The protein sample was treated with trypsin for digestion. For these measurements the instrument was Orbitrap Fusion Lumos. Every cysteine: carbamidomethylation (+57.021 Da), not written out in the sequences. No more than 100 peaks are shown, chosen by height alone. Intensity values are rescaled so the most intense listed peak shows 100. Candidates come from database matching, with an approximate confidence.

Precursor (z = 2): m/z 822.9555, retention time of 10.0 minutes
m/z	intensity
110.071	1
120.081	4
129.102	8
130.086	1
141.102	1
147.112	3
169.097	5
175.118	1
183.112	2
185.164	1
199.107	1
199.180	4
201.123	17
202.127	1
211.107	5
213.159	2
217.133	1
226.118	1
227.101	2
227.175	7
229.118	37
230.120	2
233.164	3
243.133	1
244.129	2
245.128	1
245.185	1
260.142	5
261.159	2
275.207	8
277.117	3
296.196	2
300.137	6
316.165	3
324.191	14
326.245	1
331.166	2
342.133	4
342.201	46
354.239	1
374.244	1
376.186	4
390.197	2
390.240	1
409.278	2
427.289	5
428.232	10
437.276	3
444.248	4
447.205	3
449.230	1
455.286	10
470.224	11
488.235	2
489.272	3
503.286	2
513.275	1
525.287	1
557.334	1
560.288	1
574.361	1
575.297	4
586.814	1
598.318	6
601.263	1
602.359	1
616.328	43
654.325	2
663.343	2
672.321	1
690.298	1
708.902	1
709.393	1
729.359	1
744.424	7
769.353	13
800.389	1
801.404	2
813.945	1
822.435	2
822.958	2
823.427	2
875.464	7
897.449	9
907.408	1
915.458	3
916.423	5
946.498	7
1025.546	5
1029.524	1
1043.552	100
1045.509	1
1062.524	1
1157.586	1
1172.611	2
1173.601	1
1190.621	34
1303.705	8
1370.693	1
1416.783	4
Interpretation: EVLLFPAMKPEDKK (confident)
Formula: C76H125N17O21S
Theoretical neutral mass: 1643.8957 Da
Backbone bonds with an ion: 10 of 13
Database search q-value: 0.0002
Precursor neutral mass: 1643.896 Da
Residues whose order the peaks leave open: E1-V2, P10-D12
Peak assignments:
- imm F, 120.081
- y1-H2O, 129.102
- y1-NH3, 130.086
- int PA-CO, 141.102
- y1, 147.112
- int PA, 169.097
- int VL-CO, 185.164
- int PE-CO, 199.107
- int LL-CO, 199.180
- a2, 201.123
- a2 M+1, 202.127
- b2-H2O, 211.107
- int VL, 213.159
- int FP-CO, 217.133
- int PE, 227.101
- int LL, 227.175
- b2, 229.118
- b2 M+1, 230.120
- int LF-CO, 233.164
- int DK, 244.129
- int FP, 245.128
- int MK, 260.142
- int LF, 261.159
- y2, 275.207
- int PAM, 300.137
- int FPA, 316.165
- b3-H2O, 324.191
- int VLL, 326.245
- b3, 342.201
- int LLF, 374.244
- a4, 427.289
- int PAMK, 428.232
- b4-H2O, 437.276
- int FPAM, 447.205
- b4, 455.286
- int KPED, 470.224
- y9-H2O^2, 513.275
- int PAMKP, 525.287
- a5, 574.361
- y10-H2O^2, 586.814
- y5-H2O, 598.318
- b5, 602.359
- y5, 616.328
- int PAMKPE, 654.325
- y12^2, 708.902
- y6, 744.424
- precursor-H2O^2, 813.945
- precursor^2, 822.958
- y7, 875.464
- y8, 946.498
- y9-H2O, 1025.546
- y9, 1043.552
- y10-H2O, 1172.611
- y10, 1190.621
- y11, 1303.705
- b12, 1370.693
- y12, 1416.783